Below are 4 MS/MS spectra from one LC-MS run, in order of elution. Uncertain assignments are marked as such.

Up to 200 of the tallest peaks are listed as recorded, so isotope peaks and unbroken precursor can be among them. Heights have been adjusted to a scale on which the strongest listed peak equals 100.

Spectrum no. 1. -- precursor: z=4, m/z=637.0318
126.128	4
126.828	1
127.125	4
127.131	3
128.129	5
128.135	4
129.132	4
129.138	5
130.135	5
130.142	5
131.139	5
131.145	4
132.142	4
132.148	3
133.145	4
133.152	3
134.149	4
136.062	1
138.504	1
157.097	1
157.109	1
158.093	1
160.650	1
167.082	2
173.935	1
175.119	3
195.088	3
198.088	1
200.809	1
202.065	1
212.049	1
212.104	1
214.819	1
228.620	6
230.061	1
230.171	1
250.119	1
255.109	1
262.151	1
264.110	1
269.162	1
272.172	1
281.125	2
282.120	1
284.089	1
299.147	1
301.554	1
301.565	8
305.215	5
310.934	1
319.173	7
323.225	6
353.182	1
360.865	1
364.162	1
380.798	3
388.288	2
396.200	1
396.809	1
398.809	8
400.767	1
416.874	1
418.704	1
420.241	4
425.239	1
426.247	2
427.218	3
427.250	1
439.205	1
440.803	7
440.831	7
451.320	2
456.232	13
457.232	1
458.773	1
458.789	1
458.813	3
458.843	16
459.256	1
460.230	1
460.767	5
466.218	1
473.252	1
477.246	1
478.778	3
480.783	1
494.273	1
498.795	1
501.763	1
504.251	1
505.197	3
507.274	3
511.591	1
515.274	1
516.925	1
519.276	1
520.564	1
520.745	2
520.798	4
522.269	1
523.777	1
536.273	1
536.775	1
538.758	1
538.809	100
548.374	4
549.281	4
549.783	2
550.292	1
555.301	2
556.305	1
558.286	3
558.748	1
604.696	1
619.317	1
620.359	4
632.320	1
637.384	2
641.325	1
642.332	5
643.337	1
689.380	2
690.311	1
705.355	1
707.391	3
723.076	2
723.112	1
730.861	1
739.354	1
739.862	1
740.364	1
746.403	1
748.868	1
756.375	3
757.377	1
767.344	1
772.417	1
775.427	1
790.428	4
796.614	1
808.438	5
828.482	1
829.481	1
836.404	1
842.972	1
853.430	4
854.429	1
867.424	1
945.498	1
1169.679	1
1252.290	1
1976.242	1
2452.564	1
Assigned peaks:
| m/z | ion |
|---|---|
| 175.119 | y1 |
| 262.151 | y2 |
| 319.173 | y3 |
| 456.232 | y4 |
| 228.620 | y4^2 |
| 555.301 | y5 |
| 642.332 | y6 |
| 756.375 | y7 |
| 853.430 | y8 |
| 427.218 | y8^2 |
| 420.241 | b1 |
| 507.274 | b2 |
| 620.359 | b3 |
| 707.391 | b4 |
| 808.438 | b5 |
| 945.498 | b6 |
| 473.252 | b6^2 |
| 523.777 | b7^2 |
| 157.109 | y1-H2O |
| 158.093 | y1-NH3 |
| 439.205 | y4-NH3 |
| 739.354 | y7-NH3 |
| 836.404 | y8-NH3 |
| 418.704 | y8-NH3^2 |
| 689.380 | b4-H2O |
| 790.428 | b5-H2O |
| 558.286 | b8-H3PO4^2 |
| 690.311 | b10-H3PO4^2 |
| 264.110 | internal HGS-H2O |
| 282.120 | internal HGS |
| 305.215 | tag ion |
| 126.128 | tag reporter |
| 127.125 | tag reporter |
| 127.131 | tag reporter |
| 128.129 | tag reporter |
| 128.135 | tag reporter |
| 129.132 | tag reporter |
| 129.138 | tag reporter |
| 130.135 | tag reporter |
| 130.142 | tag reporter |
| 131.139 | tag reporter |
| 131.145 | tag reporter |
| 132.142 | tag reporter |
| 132.148 | tag reporter |
| 133.145 | tag reporter |
| 133.152 | tag reporter |
| 134.149 | tag reporter |
| 457.232 | y4 M+1 |
| 556.305 | y5 M+1 |
| 643.337 | y6 M+1 |
| 757.377 | y7 M+1 |
| 854.429 | y8 M+1 |
Ranking:
- [+304.2071]-DSLSTHTS[+79.9663]PS[+79.9663]QSPNSVHGSR | 50%
- [+304.2071]-DSLSTHTS[+79.9663]PSQS[+79.9663]PNSVHGSR | 40%
Measured neutral mass: 2544.098 Da

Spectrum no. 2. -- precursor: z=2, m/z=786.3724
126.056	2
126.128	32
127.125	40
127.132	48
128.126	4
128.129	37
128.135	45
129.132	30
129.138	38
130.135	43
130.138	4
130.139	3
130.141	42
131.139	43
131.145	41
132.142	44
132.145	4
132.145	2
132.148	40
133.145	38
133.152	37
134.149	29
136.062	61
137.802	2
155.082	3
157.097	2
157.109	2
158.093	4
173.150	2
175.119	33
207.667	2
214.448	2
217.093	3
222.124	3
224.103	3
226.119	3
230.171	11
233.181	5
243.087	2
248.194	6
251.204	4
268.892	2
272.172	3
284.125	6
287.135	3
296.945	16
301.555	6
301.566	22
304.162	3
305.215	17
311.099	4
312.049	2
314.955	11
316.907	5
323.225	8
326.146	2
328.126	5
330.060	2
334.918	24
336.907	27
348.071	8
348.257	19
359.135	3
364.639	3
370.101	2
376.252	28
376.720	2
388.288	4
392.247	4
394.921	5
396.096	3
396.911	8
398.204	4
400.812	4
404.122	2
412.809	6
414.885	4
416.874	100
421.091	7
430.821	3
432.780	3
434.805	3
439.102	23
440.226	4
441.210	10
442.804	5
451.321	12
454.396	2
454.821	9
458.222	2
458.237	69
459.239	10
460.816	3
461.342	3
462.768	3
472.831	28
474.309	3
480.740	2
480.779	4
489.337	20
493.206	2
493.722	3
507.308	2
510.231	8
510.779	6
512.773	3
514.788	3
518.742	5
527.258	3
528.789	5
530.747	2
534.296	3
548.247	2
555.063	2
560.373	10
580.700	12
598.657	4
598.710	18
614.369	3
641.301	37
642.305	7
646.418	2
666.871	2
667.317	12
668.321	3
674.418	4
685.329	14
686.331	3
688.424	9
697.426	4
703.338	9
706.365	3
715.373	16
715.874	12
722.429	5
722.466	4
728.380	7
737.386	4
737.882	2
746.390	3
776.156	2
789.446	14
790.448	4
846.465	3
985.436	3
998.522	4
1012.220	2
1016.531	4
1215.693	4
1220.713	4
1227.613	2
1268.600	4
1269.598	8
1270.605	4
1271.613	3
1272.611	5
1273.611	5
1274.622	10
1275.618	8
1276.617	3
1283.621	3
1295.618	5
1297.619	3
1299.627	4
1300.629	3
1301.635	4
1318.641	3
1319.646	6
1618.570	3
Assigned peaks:
| m/z | ion |
|---|---|
| 175.119 | y1 |
| 304.162 | y2 |
| 458.237 | y4 |
| 376.252 | b1 |
| 489.337 | b2 |
| 560.373 | b3 |
| 674.418 | b4 |
| 789.446 | b5 |
| 846.465 | b6 |
| 157.109 | y1-H2O |
| 158.093 | y1-NH3 |
| 287.135 | y2-NH3 |
| 440.226 | y4-H2O |
| 441.210 | y4-NH3 |
| 527.258 | y5-H3PO4 |
| 685.329 | y7-H3PO4 |
| 985.436 | y10-H3PO4 |
| 1016.531 | b8-H3PO4 |
| 348.257 | a1 |
| 461.342 | a2 |
| 646.418 | a4 |
| 737.386 | p-H3PO4^2 |
| 284.125 | internal PGE |
| 305.215 | tag ion |
| 126.128 | tag reporter |
| 127.125 | tag reporter |
| 127.132 | tag reporter |
| 128.126 | tag reporter |
| 128.129 | tag reporter |
| 128.135 | tag reporter |
| 129.132 | tag reporter |
| 129.138 | tag reporter |
| 130.135 | tag reporter |
| 130.138 | tag reporter |
| 130.139 | tag reporter |
| 130.141 | tag reporter |
| 131.139 | tag reporter |
| 131.145 | tag reporter |
| 132.142 | tag reporter |
| 132.145 | tag reporter |
| 132.145 | tag reporter |
| 132.148 | tag reporter |
| 133.145 | tag reporter |
| 133.152 | tag reporter |
| 134.149 | tag reporter |
| 459.239 | y4 M+1 |
| 686.331 | y7-H3PO4 M+1 |
| 737.882 | p-H3PO4^2 M+1 |
| 790.448 | b5 M+1 |
Ranking:
- [+304.2071]-ALANDGTS[+79.9663]PGER | 95%
Modifications: a TMTpro tag on the N-terminus and phosphorylation on S8
Calculated monoisotopic mass: 1570.7313 Da
Measured neutral mass: 1570.730 Da

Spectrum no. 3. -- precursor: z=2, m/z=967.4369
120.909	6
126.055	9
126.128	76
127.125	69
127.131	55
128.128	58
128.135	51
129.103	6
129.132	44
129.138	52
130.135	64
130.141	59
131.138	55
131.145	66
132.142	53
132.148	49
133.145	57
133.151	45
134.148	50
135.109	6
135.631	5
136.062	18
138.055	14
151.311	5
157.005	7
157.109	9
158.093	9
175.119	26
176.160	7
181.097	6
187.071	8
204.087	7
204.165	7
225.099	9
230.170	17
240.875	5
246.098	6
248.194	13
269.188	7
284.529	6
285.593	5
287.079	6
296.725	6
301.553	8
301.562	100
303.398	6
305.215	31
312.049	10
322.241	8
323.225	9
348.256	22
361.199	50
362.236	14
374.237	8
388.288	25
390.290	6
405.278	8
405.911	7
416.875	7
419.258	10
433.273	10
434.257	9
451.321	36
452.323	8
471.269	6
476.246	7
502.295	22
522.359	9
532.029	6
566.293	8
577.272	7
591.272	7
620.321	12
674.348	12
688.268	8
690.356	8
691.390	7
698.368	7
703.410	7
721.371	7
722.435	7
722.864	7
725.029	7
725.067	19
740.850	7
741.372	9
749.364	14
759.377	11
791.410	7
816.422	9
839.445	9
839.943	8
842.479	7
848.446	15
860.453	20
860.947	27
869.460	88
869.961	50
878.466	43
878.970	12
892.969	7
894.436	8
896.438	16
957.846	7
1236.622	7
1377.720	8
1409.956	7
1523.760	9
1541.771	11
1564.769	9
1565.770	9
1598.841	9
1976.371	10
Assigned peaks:
| m/z | ion |
|---|---|
| 175.119 | y1 |
| 361.199 | y2 |
| 577.272 | y4 |
| 690.356 | y5 |
| 362.236 | b1 |
| 433.273 | b2 |
| 157.109 | y1-H2O |
| 158.093 | y1-NH3 |
| 759.377 | y6-H3PO4 |
| 896.438 | y7-H3PO4 |
| 1236.622 | y10-H3PO4 |
| 502.295 | b3-H3PO4 |
| 842.479 | b6-H3PO4 |
| 405.278 | a2 |
| 305.215 | tag ion |
| 126.128 | tag reporter |
| 127.125 | tag reporter |
| 127.131 | tag reporter |
| 128.128 | tag reporter |
| 128.135 | tag reporter |
| 129.132 | tag reporter |
| 129.138 | tag reporter |
| 130.135 | tag reporter |
| 130.141 | tag reporter |
| 131.138 | tag reporter |
| 131.145 | tag reporter |
| 132.142 | tag reporter |
| 132.148 | tag reporter |
| 133.145 | tag reporter |
| 133.151 | tag reporter |
| 134.148 | tag reporter |
Ranking:
- [+304.2071]-GAS[+79.9663]PSRHS[+79.9663]ISEWR | 98%
Modifications: a TMTpro tag on the N-terminus, phosphorylation on S3 and phosphorylation on S8
Calculated monoisotopic mass: 1932.8569 Da
Measured neutral mass: 1932.859 Da

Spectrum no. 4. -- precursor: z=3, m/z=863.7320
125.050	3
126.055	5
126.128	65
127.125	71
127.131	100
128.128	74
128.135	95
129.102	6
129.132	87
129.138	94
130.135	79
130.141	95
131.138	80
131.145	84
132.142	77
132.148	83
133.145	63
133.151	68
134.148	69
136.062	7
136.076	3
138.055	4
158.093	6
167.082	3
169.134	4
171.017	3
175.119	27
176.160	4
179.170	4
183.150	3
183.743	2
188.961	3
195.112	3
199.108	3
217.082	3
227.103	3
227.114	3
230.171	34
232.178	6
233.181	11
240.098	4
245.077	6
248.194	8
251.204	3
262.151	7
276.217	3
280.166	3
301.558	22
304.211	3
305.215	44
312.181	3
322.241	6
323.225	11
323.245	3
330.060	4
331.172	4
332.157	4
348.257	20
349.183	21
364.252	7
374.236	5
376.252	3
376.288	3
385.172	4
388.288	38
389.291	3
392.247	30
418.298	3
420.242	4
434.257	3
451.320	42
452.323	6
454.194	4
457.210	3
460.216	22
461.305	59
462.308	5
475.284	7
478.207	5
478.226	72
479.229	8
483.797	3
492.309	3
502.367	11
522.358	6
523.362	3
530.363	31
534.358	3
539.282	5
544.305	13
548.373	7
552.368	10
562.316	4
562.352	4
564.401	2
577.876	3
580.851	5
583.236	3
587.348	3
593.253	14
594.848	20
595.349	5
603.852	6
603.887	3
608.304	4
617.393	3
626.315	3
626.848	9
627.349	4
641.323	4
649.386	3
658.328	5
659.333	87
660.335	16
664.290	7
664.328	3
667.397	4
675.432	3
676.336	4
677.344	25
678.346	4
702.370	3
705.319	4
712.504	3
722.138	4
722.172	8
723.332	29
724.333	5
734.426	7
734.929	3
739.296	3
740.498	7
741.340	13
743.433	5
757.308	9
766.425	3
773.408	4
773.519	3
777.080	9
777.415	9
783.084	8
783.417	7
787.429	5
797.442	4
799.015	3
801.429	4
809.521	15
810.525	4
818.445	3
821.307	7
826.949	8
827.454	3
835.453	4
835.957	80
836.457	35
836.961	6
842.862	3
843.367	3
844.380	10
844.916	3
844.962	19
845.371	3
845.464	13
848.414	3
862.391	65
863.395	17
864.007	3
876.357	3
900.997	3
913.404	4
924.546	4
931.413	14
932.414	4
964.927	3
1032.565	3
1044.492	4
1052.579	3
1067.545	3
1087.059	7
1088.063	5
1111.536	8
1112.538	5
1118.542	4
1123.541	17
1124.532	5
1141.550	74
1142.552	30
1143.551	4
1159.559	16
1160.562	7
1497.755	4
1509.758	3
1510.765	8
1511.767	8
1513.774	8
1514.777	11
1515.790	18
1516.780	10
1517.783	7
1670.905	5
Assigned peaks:
| m/z | ion |
|---|---|
| 175.119 | y1 |
| 262.151 | y2 |
| 349.183 | y3 |
| 478.226 | y4 |
| 593.253 | y5 |
| 664.290 | y6 |
| 392.247 | b1 |
| 539.282 | b2 |
| 821.307 | b4 |
| 158.093 | y1-NH3 |
| 331.172 | y3-H2O |
| 332.157 | y3-NH3 |
| 460.216 | y4-H2O |
| 844.380 | y8-H2O |
| 845.371 | y8-NH3 |
| 931.413 | y9-H3PO4 |
| 1044.492 | y10-H3PO4 |
| 1141.550 | y11-H3PO4 |
| 787.429 | y12-H3PO4^2 |
| 1670.905 | y13-H3PO4 |
| 835.957 | y13-H3PO4^2 |
| 475.284 | b2-CH4SO |
| 608.304 | b3-H3PO4 |
| 723.332 | b4-H3PO4 |
| 757.308 | b4-CH4SO |
| 626.848 | b6-H3PO4^2 |
| 364.252 | a1 |
| 385.172 | internal PTAD |
| 740.498 | internal PK[+304.2071]PL |
| 305.215 | tag ion |
| 126.128 | tag reporter |
| 127.125 | tag reporter |
| 127.131 | tag reporter |
| 128.128 | tag reporter |
| 128.135 | tag reporter |
| 129.132 | tag reporter |
| 129.138 | tag reporter |
| 130.135 | tag reporter |
| 130.141 | tag reporter |
| 131.138 | tag reporter |
| 131.145 | tag reporter |
| 132.142 | tag reporter |
| 132.148 | tag reporter |
| 133.145 | tag reporter |
| 133.151 | tag reporter |
| 134.148 | tag reporter |
| 479.229 | y4 M+1 |
| 627.349 | b6-H3PO4^2 M+1 |
| 724.333 | b4-H3PO4 M+1 |
| 836.457 | y13-H3PO4^2 M+1 |
| 836.961 | y13-H3PO4^2 M+2 |
| 932.414 | y9-H3PO4 M+1 |
| 1142.552 | y11-H3PO4 M+1 |
| 1143.551 | y11-H3PO4 M+2 |
Ranking:
- [+304.2071]-SM[+15.9949]S[+79.9663]DPK[+304.2071]PLS[+79.9663]PTADESSR | 75%
- [+304.2071]-SM[+15.9949]S[+79.9663]DPK[+304.2071]PLSPT[+79.9663]ADESSR | 20%
Measured neutral mass: 2588.174 Da

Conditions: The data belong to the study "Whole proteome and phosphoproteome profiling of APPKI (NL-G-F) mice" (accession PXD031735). Sample species: Mus musculus. Sample details: material: brain. The peptides come from proteins digested with trypsin. MS/MS on Q Exactive HF, fragmentation by HCD.